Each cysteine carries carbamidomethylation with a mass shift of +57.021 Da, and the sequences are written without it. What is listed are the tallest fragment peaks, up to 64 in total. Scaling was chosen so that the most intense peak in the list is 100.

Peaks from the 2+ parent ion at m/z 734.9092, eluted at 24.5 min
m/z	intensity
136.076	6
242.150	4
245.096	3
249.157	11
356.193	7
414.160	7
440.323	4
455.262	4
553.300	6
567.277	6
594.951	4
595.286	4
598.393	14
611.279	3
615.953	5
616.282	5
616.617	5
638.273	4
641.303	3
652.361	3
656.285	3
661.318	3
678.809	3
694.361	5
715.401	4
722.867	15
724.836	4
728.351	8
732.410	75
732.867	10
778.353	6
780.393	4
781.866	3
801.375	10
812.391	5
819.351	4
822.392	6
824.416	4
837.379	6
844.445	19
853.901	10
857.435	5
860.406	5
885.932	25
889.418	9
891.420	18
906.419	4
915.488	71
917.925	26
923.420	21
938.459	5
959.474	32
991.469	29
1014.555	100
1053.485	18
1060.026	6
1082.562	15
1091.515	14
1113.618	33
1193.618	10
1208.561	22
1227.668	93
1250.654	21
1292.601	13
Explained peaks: 715.401 y_6, 844.445 y_7, 915.488 y_8, 1014.555 y_9, 1113.618 y_10, 1227.668 y_11, 242.150 b_2, 356.193 b_3, 455.262 b_4
Candidate: IQNVVAEQALVER 0.99
Modifications: none
Calculated mass: 1467.8045 Da
Explained intensity: 37%
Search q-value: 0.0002
Stretches of unproven order: I1-Q2, Q8-R13

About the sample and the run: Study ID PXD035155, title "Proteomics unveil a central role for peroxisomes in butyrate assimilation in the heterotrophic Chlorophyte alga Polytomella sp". Species sampled: Polytomella sp. SAG 198.80. Experimental condition: strain: SAG 198.80; material: cells; medium: HBP medium with butyrate (1 gC/L); time: exponential growth phase. Enzyme used for proteolysis: trypsin. Instrument used: Q Exactive HF.